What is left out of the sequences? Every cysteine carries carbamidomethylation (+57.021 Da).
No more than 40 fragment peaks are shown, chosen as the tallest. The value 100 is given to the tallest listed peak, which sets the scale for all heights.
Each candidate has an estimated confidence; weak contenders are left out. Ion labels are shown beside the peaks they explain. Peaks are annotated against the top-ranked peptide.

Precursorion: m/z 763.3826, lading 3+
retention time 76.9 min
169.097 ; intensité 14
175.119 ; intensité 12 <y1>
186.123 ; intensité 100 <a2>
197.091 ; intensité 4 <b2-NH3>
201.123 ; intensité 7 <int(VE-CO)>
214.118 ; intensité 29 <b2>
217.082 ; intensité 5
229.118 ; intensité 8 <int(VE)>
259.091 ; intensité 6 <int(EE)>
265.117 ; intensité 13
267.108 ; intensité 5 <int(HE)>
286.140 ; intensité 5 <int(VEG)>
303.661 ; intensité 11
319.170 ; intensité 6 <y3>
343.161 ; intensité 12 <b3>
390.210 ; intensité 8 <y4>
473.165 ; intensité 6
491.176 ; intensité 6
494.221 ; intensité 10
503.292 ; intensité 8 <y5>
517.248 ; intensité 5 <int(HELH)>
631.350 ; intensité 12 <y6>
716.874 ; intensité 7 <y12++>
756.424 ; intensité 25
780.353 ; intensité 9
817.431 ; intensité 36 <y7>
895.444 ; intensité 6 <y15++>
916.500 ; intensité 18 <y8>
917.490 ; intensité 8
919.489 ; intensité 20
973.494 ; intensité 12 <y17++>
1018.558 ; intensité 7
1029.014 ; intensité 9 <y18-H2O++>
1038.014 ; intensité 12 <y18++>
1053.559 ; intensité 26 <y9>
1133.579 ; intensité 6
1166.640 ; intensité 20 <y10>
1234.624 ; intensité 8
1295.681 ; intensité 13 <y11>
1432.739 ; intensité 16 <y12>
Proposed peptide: NVEGVEEVHELHVWQLAGSR
Posterior probability: 0.99
PTMs: none; Calculated monoisotopic mass: 2287.1345 Da; Error: -3.7 ppm; Protein: Proton-coupled zinc antiporter SLC30A1 (SLC30A1, Q9Y6M5); Protein positions: 362-381; Taxon: Homo sapiens; Observed mass: 2287.126 Da

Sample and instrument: Species in the dataset: Caenorhabditis elegans and Homo sapiens. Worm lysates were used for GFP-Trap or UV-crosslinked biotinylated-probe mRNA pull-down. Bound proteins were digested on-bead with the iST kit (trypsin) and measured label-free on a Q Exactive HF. The proteins had been digested by trypsin. Fragmentation by HCD; spectra measured on Q Exactive HF.